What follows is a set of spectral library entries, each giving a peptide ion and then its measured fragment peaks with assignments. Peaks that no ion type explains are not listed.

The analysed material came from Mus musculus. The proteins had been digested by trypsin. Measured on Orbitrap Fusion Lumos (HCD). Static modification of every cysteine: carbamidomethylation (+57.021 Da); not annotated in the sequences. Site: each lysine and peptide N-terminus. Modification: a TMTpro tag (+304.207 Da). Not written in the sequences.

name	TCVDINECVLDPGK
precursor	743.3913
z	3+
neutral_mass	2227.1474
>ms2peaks
[201.123, 4] internal-DI-CO
[215.102, 3] internal-VD
[216.098, 2] internal-NE-CO
[226.082, 5] internal-NE-H2O
[228.135, 4] internal-IN
[229.119, 2] internal-DI
[232.111, 7] internal-CV-CO
[244.093, 10] internal-NE
[260.106, 5] internal-CV
[290.080, 2] internal-EC
[303.201, 20] y3^2
[305.214, 5] tag ion
[357.177, 3] internal-INE
[375.134, 2] internal-CVD
[404.125, 3] internal-NEC
[406.262, 4] b1
[451.320, 18] y1
[488.217, 2] internal-CVDI
[508.342, 21] y2
[566.293, 12] b2
[605.395, 100] y3
[637.367, 3] a3
[665.363, 19] b3
[720.422, 16] y4
[780.389, 74] b4
[833.508, 9] y5
[865.475, 3] a5
[893.472, 41] b5
[1007.517, 12] b6
[1136.559, 17] b7
[1296.582, 4] b8
[1395.659, 2] b9
//
Confidence: 0.99

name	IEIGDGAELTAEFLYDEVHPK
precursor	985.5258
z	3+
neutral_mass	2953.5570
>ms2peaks
[110.071, 16] Imm-H
[120.081, 8] Imm-F
[136.076, 4] Imm-Y
[201.087, 5] internal-AE
[305.215, 8] tag ion
[343.219, 7] y3^2
[390.303, 6] a1
[418.297, 16] b1
[451.320, 23] y1
[547.337, 13] b2
[548.374, 100] y2
[660.423, 12] b3
[685.432, 10] y3
[717.443, 5] b4
[784.497, 3] y4
[832.473, 15] b5
[889.498, 8] b6
[960.529, 14] b7
[1089.579, 26] b8
[1191.632, 7] y7
[1202.664, 9] b9
//
Confidence: 0.99

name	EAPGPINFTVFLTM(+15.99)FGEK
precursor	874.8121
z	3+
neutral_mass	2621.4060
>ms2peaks
[120.081, 19] Imm-F
[234.124, 5] internal-NF-CO
[249.091, 9] internal-TM(+15.99)
[262.119, 9] internal-NF
[305.215, 11] tag ion
[325.187, 13] internal-PIN
[344.198, 6] internal-FLT-H2O
[345.156, 39] internal-NFT-H2O
[362.208, 4] internal-FLT
[363.167, 4] internal-NFT
[365.220, 5] internal-PGPI
[434.258, 28] b1
[451.321, 44] y1
[477.301, 5] a2
[479.263, 14] internal-PGPIN
[505.295, 100] b2
[580.364, 20] y2
[602.346, 5] b3
[626.331, 5] internal-PGPINF
[637.385, 67] y3
[659.370, 94] b4
[784.455, 48] y4
[841.514, 13] a6
[867.491, 17] y5-CH4SO
[869.507, 70] b6
[931.488, 11] y5
[968.539, 24] y6-CH4SO
[983.549, 28] b7
[1032.537, 16] y6
[1081.622, 8] y7-CH4SO
[1130.621, 10] b8
[1145.621, 4] y7
[1213.655, 11] b9-H2O
[1228.687, 9] y8-CH4SO
[1231.664, 9] b9
[1330.736, 8] b10
//
Confidence: 0.99